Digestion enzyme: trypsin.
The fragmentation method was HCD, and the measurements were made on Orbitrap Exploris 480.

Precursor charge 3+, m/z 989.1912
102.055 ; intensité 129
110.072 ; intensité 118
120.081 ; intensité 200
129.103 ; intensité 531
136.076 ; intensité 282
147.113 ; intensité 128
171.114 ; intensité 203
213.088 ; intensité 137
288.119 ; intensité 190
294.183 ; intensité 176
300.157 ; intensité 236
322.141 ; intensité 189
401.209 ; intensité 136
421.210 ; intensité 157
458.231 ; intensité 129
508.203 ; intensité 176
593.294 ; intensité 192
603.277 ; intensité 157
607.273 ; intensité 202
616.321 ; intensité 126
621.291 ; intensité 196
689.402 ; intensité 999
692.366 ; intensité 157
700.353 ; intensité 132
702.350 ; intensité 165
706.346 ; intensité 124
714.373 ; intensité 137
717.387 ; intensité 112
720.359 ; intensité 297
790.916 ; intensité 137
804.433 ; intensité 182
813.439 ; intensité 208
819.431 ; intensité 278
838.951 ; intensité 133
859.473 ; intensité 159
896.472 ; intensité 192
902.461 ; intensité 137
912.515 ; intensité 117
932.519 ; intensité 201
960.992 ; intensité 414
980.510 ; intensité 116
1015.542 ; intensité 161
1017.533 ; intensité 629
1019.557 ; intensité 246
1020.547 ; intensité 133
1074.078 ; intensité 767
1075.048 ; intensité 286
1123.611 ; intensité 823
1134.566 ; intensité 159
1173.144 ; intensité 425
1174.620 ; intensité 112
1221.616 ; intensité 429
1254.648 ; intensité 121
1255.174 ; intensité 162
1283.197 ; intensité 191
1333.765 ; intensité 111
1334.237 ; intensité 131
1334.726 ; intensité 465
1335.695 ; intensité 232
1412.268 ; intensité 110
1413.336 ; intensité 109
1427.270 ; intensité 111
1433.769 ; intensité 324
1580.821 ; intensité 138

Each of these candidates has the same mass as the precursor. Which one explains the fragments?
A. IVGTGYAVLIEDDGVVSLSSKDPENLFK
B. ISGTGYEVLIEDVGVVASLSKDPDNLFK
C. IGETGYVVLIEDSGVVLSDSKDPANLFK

C: IGETGYVVLIEDSGVVLSDSKDPANLFK.

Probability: 0.99
Assignments: E immonium (102.055), F immonium (120.081), y1-H2O (129.103), Y immonium (136.076), y1 (147.113), b2 (171.114), int. DP (213.088), int. GET (288.119), y2 (294.183), b3 (300.157), int. TGY (322.141), b4 (401.209), int. TGYV (421.210), b5 (458.231), a6 (593.294), b6-H2O (603.277), b6 (621.291), y6 (689.402), a7 (692.366), b7-H2O (702.350), y13^2 (717.387), b7 (720.359), y7 (804.433), b8 (819.431), y16^2 (838.951), y17^2 (896.472), b9 (932.519), y18^2 (960.992), y19^2 (1017.533), y9 (1019.557), y20^2 (1074.078), y21^2 (1123.611), y10 (1134.566), y22^2 (1173.144), b11 (1174.620), y11 (1221.616), y23^2 (1254.648), y24^2 (1283.197), y12 (1334.726), y13 (1433.769)